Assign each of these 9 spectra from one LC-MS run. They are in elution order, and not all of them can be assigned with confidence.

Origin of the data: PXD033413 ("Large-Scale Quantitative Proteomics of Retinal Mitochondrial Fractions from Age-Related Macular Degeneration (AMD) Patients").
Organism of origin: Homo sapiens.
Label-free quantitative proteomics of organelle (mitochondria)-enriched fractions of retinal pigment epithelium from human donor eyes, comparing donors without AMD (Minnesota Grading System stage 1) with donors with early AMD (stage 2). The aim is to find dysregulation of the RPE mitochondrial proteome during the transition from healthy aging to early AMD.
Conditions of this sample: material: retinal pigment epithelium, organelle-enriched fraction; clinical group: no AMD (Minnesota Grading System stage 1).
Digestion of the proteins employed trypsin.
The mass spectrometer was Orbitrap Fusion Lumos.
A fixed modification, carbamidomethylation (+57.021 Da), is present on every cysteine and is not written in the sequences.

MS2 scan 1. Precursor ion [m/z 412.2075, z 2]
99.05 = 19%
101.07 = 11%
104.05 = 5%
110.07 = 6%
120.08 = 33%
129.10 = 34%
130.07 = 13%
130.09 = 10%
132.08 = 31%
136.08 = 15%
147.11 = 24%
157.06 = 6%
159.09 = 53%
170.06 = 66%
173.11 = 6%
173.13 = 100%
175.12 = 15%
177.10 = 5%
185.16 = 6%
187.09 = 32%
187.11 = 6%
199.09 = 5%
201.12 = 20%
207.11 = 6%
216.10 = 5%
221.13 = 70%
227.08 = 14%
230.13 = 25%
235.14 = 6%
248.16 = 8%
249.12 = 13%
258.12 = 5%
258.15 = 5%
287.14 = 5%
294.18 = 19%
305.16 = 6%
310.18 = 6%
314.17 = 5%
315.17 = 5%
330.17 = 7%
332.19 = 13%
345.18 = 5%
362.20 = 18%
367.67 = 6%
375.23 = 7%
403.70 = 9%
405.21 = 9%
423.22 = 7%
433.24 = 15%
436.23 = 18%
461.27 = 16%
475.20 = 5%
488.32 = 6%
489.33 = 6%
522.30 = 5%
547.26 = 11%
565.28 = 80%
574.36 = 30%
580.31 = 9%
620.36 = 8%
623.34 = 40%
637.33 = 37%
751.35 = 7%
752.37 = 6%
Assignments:
159.09 imm W
637.33 y6
129.10 y1-H2O
120.08 imm F
147.11 y1
433.24 y4
332.19 y3
101.07 imm Q
130.09 y1-NH3
580.31 y5
403.70 parent-NH3^2+
315.17 y3-NH3
258.15 y2-NH3
Interpretation: WGFTGQK
Match confidence: 99%
Precursor error: -2.4 ppm
Observed mass: 822.400 Da

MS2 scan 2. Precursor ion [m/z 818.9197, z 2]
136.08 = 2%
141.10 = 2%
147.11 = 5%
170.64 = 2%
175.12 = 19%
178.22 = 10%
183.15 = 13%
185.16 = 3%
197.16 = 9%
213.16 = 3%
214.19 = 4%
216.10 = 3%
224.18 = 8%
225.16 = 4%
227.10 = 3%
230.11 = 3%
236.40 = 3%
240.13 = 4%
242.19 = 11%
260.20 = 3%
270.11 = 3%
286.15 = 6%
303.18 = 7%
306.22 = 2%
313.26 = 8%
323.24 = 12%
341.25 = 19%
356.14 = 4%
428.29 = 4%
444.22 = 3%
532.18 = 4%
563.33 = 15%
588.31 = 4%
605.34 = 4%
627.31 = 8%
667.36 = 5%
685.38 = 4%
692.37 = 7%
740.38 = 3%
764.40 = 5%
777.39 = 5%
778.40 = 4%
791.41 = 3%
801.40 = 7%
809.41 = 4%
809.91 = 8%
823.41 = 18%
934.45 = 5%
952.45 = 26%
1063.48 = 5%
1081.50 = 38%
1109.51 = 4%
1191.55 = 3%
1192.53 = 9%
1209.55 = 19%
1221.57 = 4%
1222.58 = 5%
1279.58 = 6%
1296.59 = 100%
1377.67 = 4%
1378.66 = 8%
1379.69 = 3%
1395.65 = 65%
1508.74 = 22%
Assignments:
1296.59 y10
1395.65 y11
1081.50 y8
952.45 y7
1508.74 y12
175.12 y1
341.25 b3
1209.55 y9
823.41 y6
563.33 y4
323.24 b3-H2O
242.19 b2
1192.53 y9-NH3
224.18 b2-H2O
809.91 parent-H2O^2+
313.26 a3
303.18 y2
692.37 y5
286.15 y2-NH3
1063.48 y8-H2O
225.16 b2-NH3
214.19 a2
428.29 b4
1191.55 y9-H2O
213.16 int LV
216.10 int SQ
185.16 int LV-CO
Interpretation: KLVSQEEMEFIQR
Match confidence: 99%
Precursor error: -2.6 ppm
Observed mass: 1635.825 Da

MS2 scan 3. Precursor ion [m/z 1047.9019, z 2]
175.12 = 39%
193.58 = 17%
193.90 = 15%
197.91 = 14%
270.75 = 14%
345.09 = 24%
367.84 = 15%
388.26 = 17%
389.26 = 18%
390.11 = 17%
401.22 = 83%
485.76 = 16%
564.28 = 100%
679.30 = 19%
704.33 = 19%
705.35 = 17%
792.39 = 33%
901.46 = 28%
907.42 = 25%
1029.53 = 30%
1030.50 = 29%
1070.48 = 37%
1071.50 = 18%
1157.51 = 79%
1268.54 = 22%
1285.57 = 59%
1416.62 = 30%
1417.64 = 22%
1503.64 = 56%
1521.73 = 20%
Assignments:
564.28 y4
401.22 y3
1157.51 y9
1285.57 y10
1503.64 y12
175.12 y1
1070.48 y8
792.39 y6
1416.62 y11
907.42 y7
345.09 b3-H2O
1268.54 y10-NH3
679.30 y5
390.11 int CND
Interpretation: DSCNDSMQSYDLDYPER
Match confidence: 99%
Precursor error: -2.4 ppm
Observed mass: 2093.789 Da

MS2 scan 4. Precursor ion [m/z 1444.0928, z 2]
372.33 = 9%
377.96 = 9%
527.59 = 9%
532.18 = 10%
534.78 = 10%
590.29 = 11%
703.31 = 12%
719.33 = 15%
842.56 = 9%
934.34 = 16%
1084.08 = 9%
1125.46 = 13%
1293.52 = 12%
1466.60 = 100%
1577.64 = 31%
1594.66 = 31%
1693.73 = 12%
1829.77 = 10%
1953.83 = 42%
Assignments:
1466.60 y12
1953.83 y16
1594.66 y13
1577.64 y13-NH3
934.34 b9
719.33 y6
1125.46 y9
1693.73 y14
1293.52 b12
590.29 y5
Interpretation: GDMVTEDADPYVQPEDENYENDSVR
Match confidence: 90%
Precursor error: -2.2 ppm
Observed mass: 2886.171 Da

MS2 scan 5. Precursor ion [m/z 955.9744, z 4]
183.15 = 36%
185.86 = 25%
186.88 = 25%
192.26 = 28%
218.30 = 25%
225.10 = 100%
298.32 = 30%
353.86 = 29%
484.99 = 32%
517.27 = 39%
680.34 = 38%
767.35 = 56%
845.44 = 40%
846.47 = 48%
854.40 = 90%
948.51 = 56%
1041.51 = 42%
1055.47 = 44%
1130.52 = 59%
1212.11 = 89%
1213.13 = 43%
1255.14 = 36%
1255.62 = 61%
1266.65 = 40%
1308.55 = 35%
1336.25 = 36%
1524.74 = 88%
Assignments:
225.10 b2
854.40 y8
1524.74 y14
1130.52 y10
767.35 y7
1041.51 b20^2+
517.27 y5
680.34 y6
1255.14 y24^2+
Interpretation: SHPSLSTTNQQMSPIIQSGSSKPSPIYISSYSSPAR
Match confidence: 60%
Observed mass: 3819.868 Da

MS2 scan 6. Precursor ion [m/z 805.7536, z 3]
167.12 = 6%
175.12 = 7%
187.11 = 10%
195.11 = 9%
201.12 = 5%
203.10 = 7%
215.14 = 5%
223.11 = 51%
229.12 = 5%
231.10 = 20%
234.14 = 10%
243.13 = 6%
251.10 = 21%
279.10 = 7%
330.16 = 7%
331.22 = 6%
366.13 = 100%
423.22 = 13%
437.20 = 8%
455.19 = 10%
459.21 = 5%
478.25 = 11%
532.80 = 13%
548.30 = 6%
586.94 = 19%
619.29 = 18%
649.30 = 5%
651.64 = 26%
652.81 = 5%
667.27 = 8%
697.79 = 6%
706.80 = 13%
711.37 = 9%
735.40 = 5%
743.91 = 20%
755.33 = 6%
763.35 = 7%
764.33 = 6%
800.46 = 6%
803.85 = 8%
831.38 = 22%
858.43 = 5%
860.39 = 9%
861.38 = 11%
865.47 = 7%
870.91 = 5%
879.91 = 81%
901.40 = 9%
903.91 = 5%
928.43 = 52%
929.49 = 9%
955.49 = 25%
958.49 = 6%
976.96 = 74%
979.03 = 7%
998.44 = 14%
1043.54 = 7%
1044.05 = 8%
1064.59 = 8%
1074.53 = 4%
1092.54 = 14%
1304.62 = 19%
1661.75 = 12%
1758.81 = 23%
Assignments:
743.91 y13^2+
231.10 b2
532.80 y9^2+
929.49 y16^2+
1064.59 y9
979.03 y17^2+
330.16 b3
203.10 a2
175.12 y1
331.22 y2
459.21 b4
Interpretation: TEVEVEELPPIDHGIPITDRR
Match confidence: 90%
Precursor error: -2.1 ppm
Observed mass: 2414.239 Da
Looks chimeric with: SYDVPPPPMEPDHPFYSNISK/3 at m/z 806.37, with y2 234.14, b2 251.10, b3 366.13, y5 548.30, y6 711.37, y7 858.43, y8 955.49, y9 1092.54, y11 1304.62, y14 1661.75, y15 1758.81

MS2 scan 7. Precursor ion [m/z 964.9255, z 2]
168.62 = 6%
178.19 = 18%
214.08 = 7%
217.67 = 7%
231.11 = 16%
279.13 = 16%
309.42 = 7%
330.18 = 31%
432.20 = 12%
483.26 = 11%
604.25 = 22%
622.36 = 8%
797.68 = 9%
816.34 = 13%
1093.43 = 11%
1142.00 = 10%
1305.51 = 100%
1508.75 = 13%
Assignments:
1305.51 y11
330.18 b3-H2O
604.25 y5
231.11 b2-H2O
816.34 y7
432.20 y3
1093.43 y9
Interpretation: FTVYIPDNYPDGDCPR
Match confidence: 90%
Precursor error: -2.4 ppm
Observed mass: 1927.836 Da

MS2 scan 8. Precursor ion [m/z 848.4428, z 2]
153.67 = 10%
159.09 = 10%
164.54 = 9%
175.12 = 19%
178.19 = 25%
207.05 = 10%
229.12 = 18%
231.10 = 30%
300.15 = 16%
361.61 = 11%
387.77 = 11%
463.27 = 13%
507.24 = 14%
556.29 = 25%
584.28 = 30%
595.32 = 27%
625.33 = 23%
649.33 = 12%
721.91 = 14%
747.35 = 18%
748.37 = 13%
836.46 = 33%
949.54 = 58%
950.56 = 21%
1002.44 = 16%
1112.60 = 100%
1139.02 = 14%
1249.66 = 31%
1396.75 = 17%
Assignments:
1112.60 y9
949.54 y8
836.46 y7
1249.66 y10
584.28 b5
595.32 y5
556.29 a5
625.33 y10^2+
175.12 y1
229.12 b2
747.35 b6
300.15 b3
Interpretation: IDAFHYIQLGTVYR
Match confidence: 99%
Precursor error: -4.1 ppm
Observed mass: 1694.871 Da

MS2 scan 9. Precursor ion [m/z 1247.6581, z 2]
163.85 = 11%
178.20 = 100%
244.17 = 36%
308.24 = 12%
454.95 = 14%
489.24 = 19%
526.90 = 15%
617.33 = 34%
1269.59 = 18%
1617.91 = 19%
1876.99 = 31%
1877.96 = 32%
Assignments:
617.33 b6
1877.96 y15
1876.99 b16
Interpretation: TSMALLFEHRYSVDLLPFVQK
Match confidence: 60%
Alternatives: LPDYKPYPMYPATTSLVNVVPK at M+1, probability 10%
The evidence is split between these peptides.
Observed mass: 2493.302 Da